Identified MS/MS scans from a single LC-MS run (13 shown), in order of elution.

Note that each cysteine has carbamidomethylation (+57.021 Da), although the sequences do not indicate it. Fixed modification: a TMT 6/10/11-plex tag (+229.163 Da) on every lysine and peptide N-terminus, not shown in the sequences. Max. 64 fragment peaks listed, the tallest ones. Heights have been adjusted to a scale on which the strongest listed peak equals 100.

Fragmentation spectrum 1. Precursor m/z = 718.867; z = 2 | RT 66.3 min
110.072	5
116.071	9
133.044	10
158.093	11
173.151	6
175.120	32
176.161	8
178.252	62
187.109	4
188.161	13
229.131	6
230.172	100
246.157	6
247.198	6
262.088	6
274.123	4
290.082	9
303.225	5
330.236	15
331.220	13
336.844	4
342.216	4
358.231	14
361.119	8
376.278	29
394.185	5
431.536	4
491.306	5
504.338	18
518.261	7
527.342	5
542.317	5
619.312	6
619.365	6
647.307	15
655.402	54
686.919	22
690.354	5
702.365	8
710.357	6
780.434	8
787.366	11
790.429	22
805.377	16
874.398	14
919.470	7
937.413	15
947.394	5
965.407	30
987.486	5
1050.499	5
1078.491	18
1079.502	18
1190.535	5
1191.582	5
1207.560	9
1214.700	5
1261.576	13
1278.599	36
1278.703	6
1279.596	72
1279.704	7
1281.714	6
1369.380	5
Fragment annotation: 175.120 -> y1 +R, 246.157 -> y2 +A, 790.429 -> y7, 919.470 -> y8 +E, 1079.502 -> y9 +C, 358.231 -> b1 +Q, 518.261 -> b2 +C, 647.307 -> b3 +E, 805.377 -> b5 +AS, 965.407 -> b6 +C, 1078.491 -> b7 +I, 1191.582 -> b8 +L, 158.093 -> y1-NH3, 229.131 -> y2-NH3, 342.216 -> y3-NH3, 702.365 -> y6-NH3, 787.366 -> b5-H2O, 947.394 -> b6-H2O, 330.236 -> a1, 619.312 -> a3, 937.413 -> a6, 1050.499 -> a7, 710.357 -> prec-NH3^2, 361.119 -> int(CEA), 133.044 -> immonium C(cam), 230.172 -> intact tag
Rank 1: QCEASCILAR (99%)

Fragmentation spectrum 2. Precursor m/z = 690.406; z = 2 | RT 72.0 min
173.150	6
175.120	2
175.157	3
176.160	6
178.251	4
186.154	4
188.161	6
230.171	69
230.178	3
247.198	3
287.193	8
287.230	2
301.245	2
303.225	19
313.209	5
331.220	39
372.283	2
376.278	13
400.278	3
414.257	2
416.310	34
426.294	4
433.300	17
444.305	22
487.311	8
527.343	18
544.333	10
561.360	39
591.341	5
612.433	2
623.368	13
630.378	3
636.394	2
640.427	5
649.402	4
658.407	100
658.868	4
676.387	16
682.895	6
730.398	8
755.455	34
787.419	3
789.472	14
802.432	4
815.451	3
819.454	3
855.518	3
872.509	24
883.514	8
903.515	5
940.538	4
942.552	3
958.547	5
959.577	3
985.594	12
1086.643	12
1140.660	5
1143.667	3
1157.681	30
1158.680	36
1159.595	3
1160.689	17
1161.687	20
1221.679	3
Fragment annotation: 376.278 -> y1 +K, 433.300 -> y2 +G, 561.360 -> y3 +Q, 676.387 -> y4 +D, 789.472 -> y5 +L, 331.220 -> b1 +T, 444.305 -> b2 +I, 591.341 -> b3 +M[+15.9949], 819.454 -> b5 +LD, 544.333 -> y3-NH3, 872.509 -> y6-CH4SO, 985.594 -> y7-CH4SO, 426.294 -> b2-H2O, 527.343 -> b3-CH4SO, 640.427 -> b4-CH4SO, 755.455 -> b5-CH4SO, 883.514 -> b6-CH4SO, 940.538 -> b7-CH4SO, 303.225 -> a1, 416.310 -> a2, 658.407 -> prec-CH4SO^2, 230.171 -> intact tag
Rank 1: TIM[+15.9949]LDQGK (99%)

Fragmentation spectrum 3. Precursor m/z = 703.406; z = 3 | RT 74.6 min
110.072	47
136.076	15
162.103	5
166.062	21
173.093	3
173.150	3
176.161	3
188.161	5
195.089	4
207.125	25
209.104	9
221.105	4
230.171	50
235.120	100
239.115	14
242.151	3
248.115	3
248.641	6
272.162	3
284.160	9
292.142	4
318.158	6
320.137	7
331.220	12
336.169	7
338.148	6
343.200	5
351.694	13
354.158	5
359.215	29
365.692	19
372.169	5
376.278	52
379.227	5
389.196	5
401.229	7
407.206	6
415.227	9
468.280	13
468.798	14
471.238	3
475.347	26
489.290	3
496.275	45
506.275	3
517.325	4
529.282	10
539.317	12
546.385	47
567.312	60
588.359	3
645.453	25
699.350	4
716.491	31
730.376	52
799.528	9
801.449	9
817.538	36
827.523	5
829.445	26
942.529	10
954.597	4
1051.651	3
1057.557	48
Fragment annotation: 376.278 -> y1 +K, 475.347 -> y2 +V, 546.385 -> y3 +A, 645.453 -> y4 +V, 716.491 -> y5 +A, 817.538 -> y6 +T, 954.597 -> y7 +H, 1051.651 -> y8 +P, 359.215 -> b1 +E, 496.275 -> b2 +H, 248.641 -> b2^2, 567.312 -> b3 +A, 284.160 -> b3^2, 730.376 -> b4 +Y, 365.692 -> b4^2, 829.445 -> b5 +V, 415.227 -> b5^2, 942.529 -> b6 +L, 1057.557 -> b7 +D, 529.282 -> b7^2, 799.528 -> y6-H2O, 468.798 -> y7-H2O^2, 517.325 -> y8-H2O^2, 331.220 -> a1, 468.280 -> a2, 539.317 -> a3, 801.449 -> a5, 173.093 -> int(TA), 207.125 -> int(PH-CO), 209.104 -> int(HA), 221.105 -> int(HT-H2O), 235.120 -> int(PH), 239.115 -> int(HT), 242.151 -> int(AVA), 272.162 -> int(TAV), 318.158 -> int(PHT-H2O), 336.169 -> int(PHT), 343.200 -> int(TAVA), 372.169 -> int(HAY), 407.206 -> int(PHTA), 471.238 -> int(HAYV), 506.275 -> int(PHTAV), 110.072 -> immonium H, 136.076 -> immonium Y, 230.171 -> intact tag
Rank 1: EHAYVLDPHTAVAVK (99%)

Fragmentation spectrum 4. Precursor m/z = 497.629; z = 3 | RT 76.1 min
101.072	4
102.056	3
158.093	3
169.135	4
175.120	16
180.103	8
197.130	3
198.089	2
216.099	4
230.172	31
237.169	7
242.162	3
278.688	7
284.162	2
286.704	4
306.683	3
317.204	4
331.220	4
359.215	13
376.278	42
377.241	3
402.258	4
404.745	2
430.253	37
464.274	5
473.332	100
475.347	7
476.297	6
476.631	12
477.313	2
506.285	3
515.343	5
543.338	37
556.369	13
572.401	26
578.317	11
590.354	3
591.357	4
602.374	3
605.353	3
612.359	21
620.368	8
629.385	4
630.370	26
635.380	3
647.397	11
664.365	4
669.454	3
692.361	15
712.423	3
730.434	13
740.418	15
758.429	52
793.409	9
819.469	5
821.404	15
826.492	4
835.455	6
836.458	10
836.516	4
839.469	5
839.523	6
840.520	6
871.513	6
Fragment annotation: 376.278 -> y1 +K, 473.332 -> y2 +P, 237.169 -> y2^2, 620.368 -> y3 +M[+15.9949], 359.215 -> b1 +E, 430.253 -> b2 +A, 543.338 -> b3 +L, 630.370 -> b4 +S, 758.429 -> b5 +Q, 871.513 -> b6 +I, 556.369 -> y3-CH4SO, 669.454 -> y4-CH4SO, 612.359 -> b4-H2O, 740.418 -> b5-H2O, 331.220 -> a1, 402.258 -> a2, 515.343 -> a3, 602.374 -> a4, 730.434 -> a5, 476.297 -> prec-CH4SO^3, 198.089 -> int(SQ-H2O), 216.099 -> int(SQ), 101.072 -> immonium Q, 102.056 -> immonium E, 230.172 -> intact tag
Rank 1: EALSQIM[+15.9949]PK (99%)

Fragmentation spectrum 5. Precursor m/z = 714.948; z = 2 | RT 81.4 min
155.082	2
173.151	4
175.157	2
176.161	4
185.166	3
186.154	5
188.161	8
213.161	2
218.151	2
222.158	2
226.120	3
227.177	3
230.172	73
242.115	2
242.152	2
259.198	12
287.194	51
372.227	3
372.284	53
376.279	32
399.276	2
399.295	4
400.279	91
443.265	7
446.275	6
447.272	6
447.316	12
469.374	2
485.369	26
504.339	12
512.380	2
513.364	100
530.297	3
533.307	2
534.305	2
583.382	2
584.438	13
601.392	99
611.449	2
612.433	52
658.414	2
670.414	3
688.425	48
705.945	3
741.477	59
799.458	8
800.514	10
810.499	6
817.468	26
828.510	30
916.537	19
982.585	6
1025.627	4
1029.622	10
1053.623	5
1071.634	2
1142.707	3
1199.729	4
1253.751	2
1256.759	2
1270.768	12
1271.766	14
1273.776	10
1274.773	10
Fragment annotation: 376.279 -> y1 +K, 447.316 -> y2 +A, 504.339 -> y3 +G, 601.392 -> y4 +P, 688.425 -> y5 +S, 817.468 -> y6 +E, 916.537 -> y7 +V, 1029.622 -> y8 +L, 1142.707 -> y9 +L, 287.194 -> b1 +G, 400.279 -> b2 +L, 513.364 -> b3 +L, 612.433 -> b4 +V, 741.477 -> b5 +E, 828.510 -> b6 +S, 982.585 -> b8 +PG, 1053.623 -> b9 +A, 583.382 -> y4-H2O, 670.414 -> y5-H2O, 799.458 -> y6-H2O, 810.499 -> b6-H2O, 259.198 -> a1, 372.284 -> a2, 485.369 -> a3, 584.438 -> a4, 800.514 -> a6, 1025.627 -> a9, 705.945 -> prec-H2O^2, 155.082 -> int(PG), 185.166 -> int(LV-CO), 213.161 -> int(LV), 226.120 -> int(PGA), 227.177 -> int(LL), 242.115 -> int(SPG), 230.172 -> intact tag
Rank 1: GLLVESPGAK (99%)

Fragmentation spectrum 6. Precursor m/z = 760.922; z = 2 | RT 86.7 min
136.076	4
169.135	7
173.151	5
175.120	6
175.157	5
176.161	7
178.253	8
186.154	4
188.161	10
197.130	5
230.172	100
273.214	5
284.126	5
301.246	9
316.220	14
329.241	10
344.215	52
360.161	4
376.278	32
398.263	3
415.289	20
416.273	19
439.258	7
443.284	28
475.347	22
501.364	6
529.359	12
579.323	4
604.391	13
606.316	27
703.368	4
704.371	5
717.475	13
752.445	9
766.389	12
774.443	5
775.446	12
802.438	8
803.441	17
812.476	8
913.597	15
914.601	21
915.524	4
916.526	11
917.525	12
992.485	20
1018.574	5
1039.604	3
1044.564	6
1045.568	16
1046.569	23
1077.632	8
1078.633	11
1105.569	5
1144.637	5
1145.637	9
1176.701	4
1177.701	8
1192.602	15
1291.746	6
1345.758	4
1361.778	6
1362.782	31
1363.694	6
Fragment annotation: 175.120 -> y1 +R, 766.389 -> y7, 992.485 -> y9 +PE, 1105.569 -> y10 +L, 1192.602 -> y11 +S, 329.241 -> b1 +V, 416.273 -> b2 +S, 529.359 -> b3 +L, 812.476 -> b6 +PEG, 1039.604 -> b8 +LN, 398.263 -> b2-H2O, 301.246 -> a1, 501.364 -> a3, 136.076 -> immonium Y, 230.172 -> intact tag
Rank 1: VSLPEGLNYGSR (99%)

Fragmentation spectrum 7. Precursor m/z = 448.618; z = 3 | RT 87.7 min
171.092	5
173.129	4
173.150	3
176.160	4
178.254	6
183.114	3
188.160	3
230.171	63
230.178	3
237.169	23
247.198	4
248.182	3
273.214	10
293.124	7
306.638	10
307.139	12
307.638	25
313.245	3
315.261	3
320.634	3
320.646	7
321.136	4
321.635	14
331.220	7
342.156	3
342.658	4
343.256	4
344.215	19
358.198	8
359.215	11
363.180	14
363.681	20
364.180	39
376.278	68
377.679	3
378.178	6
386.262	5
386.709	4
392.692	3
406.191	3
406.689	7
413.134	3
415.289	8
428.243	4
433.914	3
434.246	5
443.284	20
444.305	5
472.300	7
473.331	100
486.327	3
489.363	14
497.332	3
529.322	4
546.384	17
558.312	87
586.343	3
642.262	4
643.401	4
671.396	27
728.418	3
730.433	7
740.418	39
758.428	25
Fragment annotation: 376.278 -> y1 +K, 473.331 -> y2 +P, 237.169 -> y2^2, 344.215 -> b1 +N, 443.284 -> b2 +V, 558.312 -> b3 +D, 671.396 -> b4 +L, 758.428 -> b5 +S, 740.418 -> b5-H2O, 415.289 -> a2, 643.401 -> a4, 730.433 -> a5, 230.171 -> intact tag
Rank 1: NVDLSLPK (99%)

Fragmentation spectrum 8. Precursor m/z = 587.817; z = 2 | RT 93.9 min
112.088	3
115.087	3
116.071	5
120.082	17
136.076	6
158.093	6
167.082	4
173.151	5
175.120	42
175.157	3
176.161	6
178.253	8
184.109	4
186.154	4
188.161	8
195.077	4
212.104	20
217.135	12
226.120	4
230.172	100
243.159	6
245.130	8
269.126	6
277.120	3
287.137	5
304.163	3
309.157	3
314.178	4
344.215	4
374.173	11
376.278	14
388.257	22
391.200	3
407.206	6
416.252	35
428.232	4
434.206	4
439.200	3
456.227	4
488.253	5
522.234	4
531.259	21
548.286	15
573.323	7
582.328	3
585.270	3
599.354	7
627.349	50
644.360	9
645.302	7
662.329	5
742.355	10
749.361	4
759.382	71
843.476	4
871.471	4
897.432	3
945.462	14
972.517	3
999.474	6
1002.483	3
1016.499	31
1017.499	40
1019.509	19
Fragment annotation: 175.120 -> y1 +R, 304.163 -> y2 +E, 548.286 -> y4 +PF, 662.329 -> y5 +N, 759.382 -> y6 +P, 416.252 -> b1 +W, 627.349 -> b3 +PN, 871.471 -> b5 +PF, 158.093 -> y1-NH3, 287.137 -> y2-NH3, 434.206 -> y3-NH3, 531.259 -> y4-NH3, 645.302 -> y5-NH3, 742.355 -> y6-NH3, 388.257 -> a1, 599.354 -> a3, 843.476 -> a5, 184.109 -> int(PN-CO), 212.104 -> int(PN), 217.135 -> int(PF-CO), 245.130 -> int(PF), 277.120 -> int(FE), 309.157 -> int(PNP), 374.173 -> int(PFE), 456.227 -> int(PNPF), 585.270 -> int(PNPFE), 112.088 -> immonium R-NH3, 120.082 -> immonium F, 230.172 -> intact tag
Rank 1: WPNPFER (99%)

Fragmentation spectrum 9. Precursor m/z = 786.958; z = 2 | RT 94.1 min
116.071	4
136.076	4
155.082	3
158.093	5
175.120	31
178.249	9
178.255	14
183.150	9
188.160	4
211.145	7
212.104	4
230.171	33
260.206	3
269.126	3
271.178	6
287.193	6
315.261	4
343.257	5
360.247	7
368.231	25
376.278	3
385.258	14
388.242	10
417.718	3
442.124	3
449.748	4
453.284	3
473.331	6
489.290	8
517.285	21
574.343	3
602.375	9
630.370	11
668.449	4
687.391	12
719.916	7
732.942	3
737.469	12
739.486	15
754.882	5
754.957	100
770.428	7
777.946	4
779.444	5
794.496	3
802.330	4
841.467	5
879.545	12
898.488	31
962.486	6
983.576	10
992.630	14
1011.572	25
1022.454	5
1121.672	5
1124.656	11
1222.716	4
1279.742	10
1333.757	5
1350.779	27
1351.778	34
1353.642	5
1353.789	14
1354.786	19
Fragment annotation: 175.120 -> y1 +R, 385.258 -> y3 +PL, 668.449 -> y6 +GLI, 739.486 -> y7 +A, 287.193 -> b1 +G, 388.242 -> b2 +T, 517.285 -> b3 +E, 630.370 -> b4 +L, 687.391 -> b5 +G, 962.486 -> b8 +M[+15.9949]AG, 158.093 -> y1-NH3, 271.178 -> y2-NH3, 368.231 -> y3-NH3, 879.545 -> y9-CH4SO, 992.630 -> y10-CH4SO, 1121.672 -> y11-CH4SO, 1222.716 -> y12-CH4SO, 770.428 -> b6-CH4SO, 841.467 -> b7-CH4SO, 898.488 -> b8-CH4SO, 1011.572 -> b9-CH4SO, 1124.656 -> b10-CH4SO, 360.247 -> a2, 489.290 -> a3, 602.375 -> a4, 754.957 -> prec-CH4SO^2, 777.946 -> prec-H2O^2, 230.171 -> intact tag
Rank 1: GTELGM[+15.9949]AGLIPLR (99%)

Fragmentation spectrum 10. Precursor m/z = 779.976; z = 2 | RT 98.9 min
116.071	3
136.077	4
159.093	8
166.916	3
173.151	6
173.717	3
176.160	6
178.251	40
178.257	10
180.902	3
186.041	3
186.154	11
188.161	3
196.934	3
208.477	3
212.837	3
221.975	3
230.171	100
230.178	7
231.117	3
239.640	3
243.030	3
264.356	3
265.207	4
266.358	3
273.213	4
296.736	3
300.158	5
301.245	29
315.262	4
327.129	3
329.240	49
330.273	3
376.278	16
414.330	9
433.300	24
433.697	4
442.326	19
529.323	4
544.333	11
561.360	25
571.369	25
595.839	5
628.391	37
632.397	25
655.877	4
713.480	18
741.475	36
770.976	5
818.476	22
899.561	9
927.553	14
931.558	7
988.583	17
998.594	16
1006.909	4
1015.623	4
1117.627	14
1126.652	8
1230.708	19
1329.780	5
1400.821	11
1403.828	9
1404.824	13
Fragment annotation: 376.278 -> y1 +K, 433.300 -> y2 +G, 561.360 -> y3 +Q, 632.397 -> y4 +A, 818.476 -> y5 +W, 931.558 -> y6 +L, 988.583 -> y7 +G, 1117.627 -> y8 +E, 1230.708 -> y9 +I, 329.240 -> b1 +V, 442.326 -> b2 +I, 571.369 -> b3 +E, 628.391 -> b4 +G, 741.475 -> b5 +L, 927.553 -> b6 +W, 998.594 -> b7 +A, 1126.652 -> b8 +Q, 544.333 -> y3-NH3, 301.245 -> a1, 414.330 -> a2, 713.480 -> a5, 899.561 -> a6, 770.976 -> prec-H2O^2, 300.158 -> int(IEG), 159.093 -> immonium W, 230.171 -> intact tag
Rank 1: VIEGLWAQGK (99%)

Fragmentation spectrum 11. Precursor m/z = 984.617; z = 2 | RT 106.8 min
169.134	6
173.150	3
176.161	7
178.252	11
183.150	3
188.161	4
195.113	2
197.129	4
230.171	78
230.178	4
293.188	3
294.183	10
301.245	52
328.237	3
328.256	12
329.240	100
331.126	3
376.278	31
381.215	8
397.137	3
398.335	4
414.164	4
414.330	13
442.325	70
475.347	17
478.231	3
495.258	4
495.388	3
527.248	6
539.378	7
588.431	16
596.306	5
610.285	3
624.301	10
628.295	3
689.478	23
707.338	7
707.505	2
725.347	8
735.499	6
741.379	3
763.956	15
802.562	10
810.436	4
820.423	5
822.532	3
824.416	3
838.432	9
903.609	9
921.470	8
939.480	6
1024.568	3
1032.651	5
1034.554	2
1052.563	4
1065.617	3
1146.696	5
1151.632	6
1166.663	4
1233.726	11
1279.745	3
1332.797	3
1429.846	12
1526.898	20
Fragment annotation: 376.278 -> y1 +K, 475.347 -> y2 +V, 588.431 -> y3 +L, 689.478 -> y4 +T, 802.562 -> y5 +I, 903.609 -> y6 +T, 1032.651 -> y7 +E, 1146.696 -> y8 +N, 1233.726 -> y9 +S, 1332.797 -> y10 +V, 1429.846 -> y11 +P, 1526.898 -> y12 +P, 763.956 -> y12^2, 329.240 -> b1 +V, 442.325 -> b2 +L, 539.378 -> b3 +P, 735.499 -> b5 +PV, 822.532 -> b6 +S, 1065.617 -> b8 +NE, 1166.663 -> b9 +T, 1279.745 -> b10 +I, 301.245 -> a1, 414.330 -> a2, 707.505 -> a5, 169.134 -> int(PV-CO), 195.113 -> int(PP), 197.129 -> int(PV), 294.183 -> int(PPV), 331.126 -> int(SNE), 381.215 -> int(PPVS), 495.258 -> int(PPVSN), 527.248 -> int(PVSNE), 624.301 -> int(PPVSNE), 628.295 -> int(PVSNET), 230.171 -> intact tag
Rank 1: VLPPVSNETITLVK (99%)

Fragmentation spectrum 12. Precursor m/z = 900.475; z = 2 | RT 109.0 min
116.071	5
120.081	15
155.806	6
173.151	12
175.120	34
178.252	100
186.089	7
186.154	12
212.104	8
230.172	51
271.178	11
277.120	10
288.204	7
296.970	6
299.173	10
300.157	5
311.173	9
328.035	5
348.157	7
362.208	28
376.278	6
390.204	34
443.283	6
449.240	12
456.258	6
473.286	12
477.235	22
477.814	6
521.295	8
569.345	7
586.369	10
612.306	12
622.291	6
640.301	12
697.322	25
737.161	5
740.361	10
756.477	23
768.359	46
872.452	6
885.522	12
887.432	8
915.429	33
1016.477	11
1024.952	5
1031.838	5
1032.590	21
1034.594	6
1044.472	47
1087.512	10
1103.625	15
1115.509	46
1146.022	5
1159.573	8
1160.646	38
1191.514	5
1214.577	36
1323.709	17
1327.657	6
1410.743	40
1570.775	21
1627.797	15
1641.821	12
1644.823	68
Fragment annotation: 175.120 -> y1 +R, 288.204 -> y2 +L, 473.286 -> y4 +GQ, 586.369 -> y5 +I, 756.477 -> y7 +AV, 885.522 -> y8 +E, 1032.590 -> y9 +F, 1103.625 -> y10 +A, 1160.646 -> y11 +G, 1323.709 -> y12 +Y, 1410.743 -> y13 +S, 390.204 -> b1 +C, 477.235 -> b2 +S, 640.301 -> b3 +Y, 697.322 -> b4 +G, 768.359 -> b5 +A, 915.429 -> b6 +F, 1044.472 -> b7 +E, 1115.509 -> b8 +A, 1214.577 -> b9 +V, 1327.657 -> b10 +I, 271.178 -> y2-NH3, 456.258 -> y4-NH3, 569.345 -> y5-NH3, 622.291 -> b3-H2O, 362.208 -> a1, 449.240 -> a2, 612.306 -> a3, 740.361 -> a5, 887.432 -> a6, 1016.477 -> a7, 1087.512 -> a8, 186.089 -> int(GQ), 277.120 -> int(FE), 299.173 -> int(IGQ), 300.157 -> int(EAV), 348.157 -> int(AFE), 120.081 -> immonium F, 230.172 -> intact tag
Rank 1: CSYGAFEAVIGQLR (99%)

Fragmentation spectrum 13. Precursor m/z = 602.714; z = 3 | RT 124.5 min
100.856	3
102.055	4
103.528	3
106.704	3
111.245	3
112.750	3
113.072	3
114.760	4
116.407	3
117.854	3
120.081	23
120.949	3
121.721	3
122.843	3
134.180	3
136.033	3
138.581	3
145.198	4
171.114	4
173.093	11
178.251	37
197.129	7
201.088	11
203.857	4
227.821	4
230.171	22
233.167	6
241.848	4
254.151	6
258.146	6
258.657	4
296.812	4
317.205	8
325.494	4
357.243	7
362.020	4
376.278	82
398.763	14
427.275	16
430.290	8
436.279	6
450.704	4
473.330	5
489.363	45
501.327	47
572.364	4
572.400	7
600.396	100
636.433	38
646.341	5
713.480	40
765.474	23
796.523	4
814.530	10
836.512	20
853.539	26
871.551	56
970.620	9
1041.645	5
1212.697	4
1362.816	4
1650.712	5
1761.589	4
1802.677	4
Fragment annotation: 376.278 -> y1 +K, 489.363 -> y2 +L, 636.433 -> y3 +F, 765.474 -> y4 +E, 836.512 -> y5 +A, 317.205 -> b1 +S, 430.290 -> b2 +I, 501.327 -> b3 +A, 600.396 -> b4 +V, 713.480 -> b5 +L, 814.530 -> b6 +T, 871.551 -> b7 +G, 970.620 -> b8 +V, 796.523 -> b6-H2O, 853.539 -> b7-H2O, 473.330 -> a3, 572.400 -> a4, 171.114 -> int(AV), 173.093 -> int(AE-CO), 201.088 -> int(AE), 258.146 -> int(TGV), 102.055 -> immonium E, 120.081 -> immonium F, 230.171 -> intact tag
Rank 1: SIAVLTGVAEFLK (99%)

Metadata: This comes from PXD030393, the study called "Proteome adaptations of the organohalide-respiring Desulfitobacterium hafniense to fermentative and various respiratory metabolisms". The sample comes from Desulfitobacterium hafniense DCB-2. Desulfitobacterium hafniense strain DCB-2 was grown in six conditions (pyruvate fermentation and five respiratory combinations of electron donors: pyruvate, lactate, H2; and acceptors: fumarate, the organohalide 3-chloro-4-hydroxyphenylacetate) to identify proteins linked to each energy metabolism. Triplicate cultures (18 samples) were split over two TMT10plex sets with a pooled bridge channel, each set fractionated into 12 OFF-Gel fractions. Sample details: strain: DCB-2; material: cells; extract: OFF-Gel peptide fraction; fraction: 07. Cleaved with trypsin. MS instrument: Orbitrap Fusion Lumos | fragmentation: HCD.